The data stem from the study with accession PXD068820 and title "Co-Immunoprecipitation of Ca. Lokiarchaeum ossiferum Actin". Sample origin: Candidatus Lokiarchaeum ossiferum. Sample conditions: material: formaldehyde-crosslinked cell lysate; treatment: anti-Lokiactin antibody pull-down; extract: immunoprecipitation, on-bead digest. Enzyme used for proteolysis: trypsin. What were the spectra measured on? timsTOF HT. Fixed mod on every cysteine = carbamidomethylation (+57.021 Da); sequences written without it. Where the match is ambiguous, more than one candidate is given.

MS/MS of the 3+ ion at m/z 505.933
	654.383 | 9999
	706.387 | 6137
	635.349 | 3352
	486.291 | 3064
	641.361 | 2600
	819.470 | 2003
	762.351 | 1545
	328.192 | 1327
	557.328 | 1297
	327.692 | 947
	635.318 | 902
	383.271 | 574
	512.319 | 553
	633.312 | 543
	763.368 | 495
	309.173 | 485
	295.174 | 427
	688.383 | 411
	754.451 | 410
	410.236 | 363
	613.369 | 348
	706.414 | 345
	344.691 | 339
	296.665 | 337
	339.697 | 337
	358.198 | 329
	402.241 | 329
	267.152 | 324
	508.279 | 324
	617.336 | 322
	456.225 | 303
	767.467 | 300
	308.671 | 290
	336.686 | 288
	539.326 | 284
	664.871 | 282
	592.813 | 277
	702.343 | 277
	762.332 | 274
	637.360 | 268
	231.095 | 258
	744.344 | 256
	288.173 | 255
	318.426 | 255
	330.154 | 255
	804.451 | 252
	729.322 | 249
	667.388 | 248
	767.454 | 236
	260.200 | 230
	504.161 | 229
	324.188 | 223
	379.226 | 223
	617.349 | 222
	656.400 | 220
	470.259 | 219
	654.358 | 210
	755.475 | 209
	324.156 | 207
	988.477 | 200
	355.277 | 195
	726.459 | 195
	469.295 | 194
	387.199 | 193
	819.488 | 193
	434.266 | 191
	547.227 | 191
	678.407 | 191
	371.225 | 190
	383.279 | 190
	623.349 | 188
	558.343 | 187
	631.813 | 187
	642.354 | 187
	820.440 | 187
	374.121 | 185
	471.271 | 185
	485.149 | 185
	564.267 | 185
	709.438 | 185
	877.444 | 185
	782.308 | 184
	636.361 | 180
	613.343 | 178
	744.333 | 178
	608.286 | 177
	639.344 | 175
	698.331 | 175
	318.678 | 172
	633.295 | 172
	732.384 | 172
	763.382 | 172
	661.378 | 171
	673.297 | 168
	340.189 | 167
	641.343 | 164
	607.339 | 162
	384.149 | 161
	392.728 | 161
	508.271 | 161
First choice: RIIEELEDEELK
Estimated probability: 0.90
PTMs: none
Calculated mass: 1514.7828 Da
Backbone bonds with an ion: 6 of 11
Taxon: Candidatus Lokiarchaeum
Ion assignments: [(260.20, "y2 +LK"), (633.31, "y5 +DEE"), (762.35, "y6 +E"), (383.28, "b3 +RII"), (512.32, "b4 +E"), (641.36, "b5 +E"), (754.45, "b6 +L"), (371.23, "y3-H2O"), (744.34, "y6-H2O"), (623.35, "b5-H2O"), (355.28, "a3"), (613.37, "a5")]